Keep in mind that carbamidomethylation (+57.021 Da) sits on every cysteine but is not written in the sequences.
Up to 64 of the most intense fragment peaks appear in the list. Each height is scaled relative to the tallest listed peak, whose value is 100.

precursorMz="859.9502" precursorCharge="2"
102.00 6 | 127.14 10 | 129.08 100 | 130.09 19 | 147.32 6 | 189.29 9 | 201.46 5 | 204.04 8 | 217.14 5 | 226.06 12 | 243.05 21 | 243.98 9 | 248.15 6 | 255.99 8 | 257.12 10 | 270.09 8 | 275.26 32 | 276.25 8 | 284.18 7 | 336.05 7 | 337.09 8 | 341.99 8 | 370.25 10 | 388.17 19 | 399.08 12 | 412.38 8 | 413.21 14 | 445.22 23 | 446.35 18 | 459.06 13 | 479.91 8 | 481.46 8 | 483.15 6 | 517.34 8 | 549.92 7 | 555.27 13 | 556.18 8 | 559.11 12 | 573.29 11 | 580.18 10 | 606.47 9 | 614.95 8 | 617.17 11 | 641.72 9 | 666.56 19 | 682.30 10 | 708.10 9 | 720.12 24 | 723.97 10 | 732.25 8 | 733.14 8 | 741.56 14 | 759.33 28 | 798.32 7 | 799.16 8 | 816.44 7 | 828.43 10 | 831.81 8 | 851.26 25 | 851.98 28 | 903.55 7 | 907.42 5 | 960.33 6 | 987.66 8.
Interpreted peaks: 275.26 = y2 +KK | 388.17 = y3 +I | 445.22 = y4 +G | 759.33 = y7 +NSI | 617.17 = b6 | 732.25 = b7 +D | 960.33 = b9 +LD | 129.08 = y1-18 | 257.12 = y2-18 | 370.25 = y3-18 | 255.99 = b3-18 | 666.56 = y12^2+ or b13^2+
Leading candidate: GSENKTDLDNSIGIKK 99%
Modifications: none; Calculated monoisotopic mass: 1717.8846 Da; Precursor error: +0.7 ppm; Explained intensity: 34%; Cleavages seen: 6 of 15; Observed mass: 1717.886 Da; Order taken from the database: G1-T6, L8-D9, N10-I12

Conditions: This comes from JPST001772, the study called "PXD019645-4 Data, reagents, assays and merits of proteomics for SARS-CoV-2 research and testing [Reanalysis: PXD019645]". Protein cleavage by trypsin. Mass spectrometer: Orbitrap Fusion Lumos. Fragment tolerance: 0.5 m/z.